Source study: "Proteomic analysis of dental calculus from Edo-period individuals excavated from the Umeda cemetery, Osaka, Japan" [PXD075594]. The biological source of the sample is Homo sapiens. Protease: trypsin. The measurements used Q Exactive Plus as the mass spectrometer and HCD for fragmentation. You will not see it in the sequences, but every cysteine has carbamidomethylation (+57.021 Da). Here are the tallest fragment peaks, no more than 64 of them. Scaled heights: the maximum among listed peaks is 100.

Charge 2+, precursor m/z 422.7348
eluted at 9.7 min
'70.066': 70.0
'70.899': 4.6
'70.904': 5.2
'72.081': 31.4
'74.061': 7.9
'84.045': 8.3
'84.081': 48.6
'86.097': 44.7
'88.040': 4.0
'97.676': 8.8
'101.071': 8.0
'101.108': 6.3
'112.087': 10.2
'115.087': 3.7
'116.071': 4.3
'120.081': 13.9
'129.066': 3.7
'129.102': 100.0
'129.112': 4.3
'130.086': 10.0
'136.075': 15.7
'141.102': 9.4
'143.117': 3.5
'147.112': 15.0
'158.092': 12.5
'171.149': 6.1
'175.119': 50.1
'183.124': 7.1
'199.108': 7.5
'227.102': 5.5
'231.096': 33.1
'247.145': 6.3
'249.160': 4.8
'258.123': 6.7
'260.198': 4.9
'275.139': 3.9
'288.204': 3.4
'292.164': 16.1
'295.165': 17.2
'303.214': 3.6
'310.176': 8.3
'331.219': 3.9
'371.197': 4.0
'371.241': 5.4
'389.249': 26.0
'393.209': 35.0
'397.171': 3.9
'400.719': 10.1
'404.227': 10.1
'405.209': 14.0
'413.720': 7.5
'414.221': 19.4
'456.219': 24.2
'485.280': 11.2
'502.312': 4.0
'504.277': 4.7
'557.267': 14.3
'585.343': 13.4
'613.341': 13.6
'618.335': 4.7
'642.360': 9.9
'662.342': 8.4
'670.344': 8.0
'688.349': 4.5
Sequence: (+26.02)-RGTDTLR (prob. 70%); other (prob. 30%)
Ions assigned:
- imm T, 74.061
- imm L/I, 86.097
- imm D, 88.040
- imm R-17, 112.087
- imm R, 129.112
- y1-17, 158.092
- y1, 175.119
- b1, 183.124
- y2, 288.204
- y3-18, 371.241
- y3, 389.249
- precursor-17^2, 414.221
- b4, 456.219
- y4, 504.277
- b5, 557.267
- a6, 642.360
- y6, 662.342
- b6, 670.344